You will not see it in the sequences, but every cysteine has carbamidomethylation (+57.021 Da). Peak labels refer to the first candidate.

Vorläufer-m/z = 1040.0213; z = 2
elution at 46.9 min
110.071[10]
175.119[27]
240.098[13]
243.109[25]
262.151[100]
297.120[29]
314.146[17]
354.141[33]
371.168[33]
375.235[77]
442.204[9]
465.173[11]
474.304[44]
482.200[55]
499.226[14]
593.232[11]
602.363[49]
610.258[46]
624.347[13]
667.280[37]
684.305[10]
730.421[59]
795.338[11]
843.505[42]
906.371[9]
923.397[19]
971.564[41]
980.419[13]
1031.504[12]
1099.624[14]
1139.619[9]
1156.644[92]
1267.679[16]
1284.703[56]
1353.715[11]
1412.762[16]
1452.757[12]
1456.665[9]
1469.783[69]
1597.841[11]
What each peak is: y1 (175.12) | b2 (240.10) | internal-QGG (243.11) | y2 (262.15) | b3 (297.12) | internal-GQQ (314.15) | b4 (354.14) | internal-QGGQ (371.17) | y3 (375.24) | internal-QQGQ (442.20) | b5-NH3 (465.17) | y4 (474.30) | b5 (482.20) | b6-NH3 (593.23) | y5 (602.36) | b6 (610.26) | b7 (667.28) | y6 (730.42) | b8 (795.34) | y7 (843.51) | b9-NH3 (906.37) | b9 (923.40) | y8 (971.56) | b10 (980.42) | precursor-NH3²⁺ (1031.50) | y9 (1099.62) | y10-NH3 (1139.62) | y10 (1156.64) | y11-NH3 (1267.68) | y11 (1284.70) | y12 (1412.76) | y13-NH3 (1452.76) | y13 (1469.78) | y14 (1597.84)
Best candidate: (-17.03)-QQGGQQGQQGQQLQQVISR - 0.99
Mods: cyclisation to pyroglutamate on the N-terminus; Elemental formula: C84H139N31O31; Monoisotopic mass: 2078.0253 Da; Error: +1.3 ppm; Share of listed intensity explained: 94%; Bond coverage: 17 of 18; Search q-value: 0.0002; Protein's organism: Brassica napus; Measured neutral mass: 2078.028 Da; Order taken from the database: Q1-Q2

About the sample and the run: Recorded for this sample: organism: Brassica napus; material: rapeseed protein isolate; extract: alkaline extraction, acid precipitation, soluble at pH 7.2, ultrafiltration 3 kDa. Protease: trypsin. MS2 spectra: HCD, acquired on Orbitrap Exploris 480.